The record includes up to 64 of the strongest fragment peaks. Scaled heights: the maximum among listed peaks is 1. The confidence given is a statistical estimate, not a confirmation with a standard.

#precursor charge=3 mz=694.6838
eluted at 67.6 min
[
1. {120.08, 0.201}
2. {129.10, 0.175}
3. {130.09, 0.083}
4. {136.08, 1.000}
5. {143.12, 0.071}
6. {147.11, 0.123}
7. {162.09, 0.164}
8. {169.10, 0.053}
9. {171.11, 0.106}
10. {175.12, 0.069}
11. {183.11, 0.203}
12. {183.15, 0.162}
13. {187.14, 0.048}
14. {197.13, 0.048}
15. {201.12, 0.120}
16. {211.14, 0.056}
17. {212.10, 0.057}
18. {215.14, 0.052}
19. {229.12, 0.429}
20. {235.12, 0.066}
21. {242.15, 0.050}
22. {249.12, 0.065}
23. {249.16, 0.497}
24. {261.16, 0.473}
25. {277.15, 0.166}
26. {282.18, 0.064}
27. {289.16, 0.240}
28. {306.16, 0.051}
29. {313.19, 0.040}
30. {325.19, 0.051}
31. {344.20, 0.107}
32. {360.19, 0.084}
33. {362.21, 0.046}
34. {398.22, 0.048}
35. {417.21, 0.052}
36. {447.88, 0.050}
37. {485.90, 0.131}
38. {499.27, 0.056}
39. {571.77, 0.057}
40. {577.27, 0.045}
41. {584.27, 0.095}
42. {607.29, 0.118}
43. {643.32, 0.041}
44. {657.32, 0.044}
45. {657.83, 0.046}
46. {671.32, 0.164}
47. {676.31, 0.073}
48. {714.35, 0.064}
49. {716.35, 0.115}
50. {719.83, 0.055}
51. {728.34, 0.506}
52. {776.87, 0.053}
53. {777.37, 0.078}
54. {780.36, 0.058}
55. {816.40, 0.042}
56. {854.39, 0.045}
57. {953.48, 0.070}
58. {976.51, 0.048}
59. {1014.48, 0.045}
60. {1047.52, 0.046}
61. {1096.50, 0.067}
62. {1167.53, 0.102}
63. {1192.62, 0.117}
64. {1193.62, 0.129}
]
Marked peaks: b2 +(+26.02)-VY (289.16); b3 +A (360.19); b4 +G (417.21); b7 +PEH (780.36); b9 +PH (1014.48); b10^2+ +Q (571.77); b11^2+ +A (607.29); b12^2+ +Q (671.32); b13^2+ +N (728.34); b14^2+ +P (776.87); y2-H2O (229.12); b13-NH3^2+ (719.83); a2 (261.16); int AV-CO (143.12); int AV (171.11); int PI-CO (183.15); int PI (211.14); int NP (212.10); int HP (235.12); int PIA (282.18); int NPI (325.19); int PHQAQN (676.31); immonium Y (136.08); b14^2+ isotope (777.37)
Hits:
1. (+26.02)-VYAGPEHPHQAQNPIAVEV - 0.90
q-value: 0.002 | Source protein: Large ribosomal subunit protein uL13 (rplM, Q73PE7) | Taxon: Treponema denticola | Residues the ladder does not order: V1-Y2, P5-H7, P8-H9, I15-V19

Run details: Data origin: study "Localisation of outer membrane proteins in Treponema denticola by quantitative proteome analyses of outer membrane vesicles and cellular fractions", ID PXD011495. The sample was sourced from Treponema denticola ATCC 35405. Sample conditions: strain: ATCC 35405. The digest was prepared with trypsin. Instrument for these spectra: Q Exactive.